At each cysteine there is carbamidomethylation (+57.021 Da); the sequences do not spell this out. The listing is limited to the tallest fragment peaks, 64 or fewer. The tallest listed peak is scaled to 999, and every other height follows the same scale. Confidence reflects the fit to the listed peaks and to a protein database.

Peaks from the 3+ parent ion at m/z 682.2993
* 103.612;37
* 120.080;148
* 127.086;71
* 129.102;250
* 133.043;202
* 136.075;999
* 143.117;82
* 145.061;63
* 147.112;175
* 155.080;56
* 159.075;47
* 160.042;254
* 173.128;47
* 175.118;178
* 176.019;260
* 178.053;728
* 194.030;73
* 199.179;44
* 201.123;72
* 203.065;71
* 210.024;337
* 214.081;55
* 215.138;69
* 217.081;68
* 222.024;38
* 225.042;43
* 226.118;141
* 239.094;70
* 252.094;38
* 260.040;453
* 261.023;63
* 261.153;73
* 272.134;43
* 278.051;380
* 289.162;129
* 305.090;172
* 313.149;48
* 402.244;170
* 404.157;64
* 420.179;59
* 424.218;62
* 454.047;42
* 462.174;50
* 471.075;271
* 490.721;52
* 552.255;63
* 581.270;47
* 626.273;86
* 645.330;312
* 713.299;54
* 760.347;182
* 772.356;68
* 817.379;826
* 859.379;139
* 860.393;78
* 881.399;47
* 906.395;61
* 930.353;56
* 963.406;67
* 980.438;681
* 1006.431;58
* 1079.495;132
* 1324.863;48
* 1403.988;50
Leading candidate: GSTDTTVSGCVYGDNELNR (0.99)
Modified residues: only the fixed ones | Formula: C81H129N25O35S | Intensity explained: 44% | Bonds covered: 10 of 18 | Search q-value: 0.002 | Protein's organism: Dictyostelium discoideum | Residues the ladder does not order: G1-S2, T3-T5, T6-C10, N15-E16
Fragment annotation: Imm-Y (136.08) | y7 (817.38) | y8 (980.44) | y5 (645.33) | Imm-C(cam) (133.04) | y6 (760.35) | y1 (175.12) | internal SGC (305.09) | y3 (402.24) | y9 (1079.50) | y2 (289.16) | y8-NH3 (963.41) | internal VSGC (404.16) | b2 (145.06) | y8++ (490.72) | b5 (462.17) | y2-NH3 (272.13)

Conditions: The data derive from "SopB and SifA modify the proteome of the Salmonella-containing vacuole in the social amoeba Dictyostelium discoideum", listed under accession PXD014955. Species listed for the study: Dictyostelium discoideum and Salmonella enterica subsp. enterica serovar Typhimurium str. 14028S. The sample: fraction: gel slice 1. enzyme=trypsin. Instrument: Q Exactive; fragmentation: HCD.